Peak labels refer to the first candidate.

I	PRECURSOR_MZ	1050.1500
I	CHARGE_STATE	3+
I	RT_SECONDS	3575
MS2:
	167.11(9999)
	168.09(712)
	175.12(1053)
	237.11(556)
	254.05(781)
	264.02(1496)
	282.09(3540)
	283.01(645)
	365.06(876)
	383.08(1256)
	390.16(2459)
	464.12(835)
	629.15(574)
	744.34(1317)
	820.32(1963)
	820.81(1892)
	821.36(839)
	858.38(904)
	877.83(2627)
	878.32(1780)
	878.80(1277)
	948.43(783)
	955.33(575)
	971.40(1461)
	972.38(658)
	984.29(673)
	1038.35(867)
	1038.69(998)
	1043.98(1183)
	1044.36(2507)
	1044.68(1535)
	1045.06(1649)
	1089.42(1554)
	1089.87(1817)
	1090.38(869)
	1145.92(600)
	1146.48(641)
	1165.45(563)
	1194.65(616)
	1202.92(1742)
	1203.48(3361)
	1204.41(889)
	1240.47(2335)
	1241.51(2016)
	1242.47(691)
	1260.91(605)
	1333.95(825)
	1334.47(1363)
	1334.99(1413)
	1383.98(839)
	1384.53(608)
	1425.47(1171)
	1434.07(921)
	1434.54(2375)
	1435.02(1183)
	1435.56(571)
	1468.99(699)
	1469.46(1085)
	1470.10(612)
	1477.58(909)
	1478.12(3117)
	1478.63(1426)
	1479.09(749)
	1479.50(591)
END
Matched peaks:
175.12,y1
390.16,y3
948.43,y8
1240.47,y10
820.32,y13(2+)
877.83,y14(2+)
1089.87,y18(2+)
1146.48,y19(2+)
1203.48,y20(2+)
1334.47,y22(2+)
1383.98,y23(2+)
1434.54,y24(2+)
1478.12,y25(2+)
282.09,b2
383.08,b3
629.15,b5
744.34,b6
858.38,b7
971.40,b8
264.02,b2-H2O
365.06,b3-H2O
464.12,b4-H2O
1165.45,b10-NH3
1478.63,b25-H2O(2+)
167.11,a1
254.05,a2
1044.36,precursor-H2O(3+)
972.38,b8+i
1241.51,y10+i
Best candidate: (+57.02)-HSTVFDNLPNPDDRKDYELLC(+57.02)GDNTR
Conf.: 0.55
Also possible: H(+57.02)STVFDNLPNPDDRKDYELLC(+57.02)GDNTR (0.30)
Positional isomers that this scan does not fully resolve.
Neutral mass: 3147.428 Da

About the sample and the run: Peptides were produced with trypsin as the protease. Precursor fragmentation: HCD. Fragment tolerance: 0.5 m/z.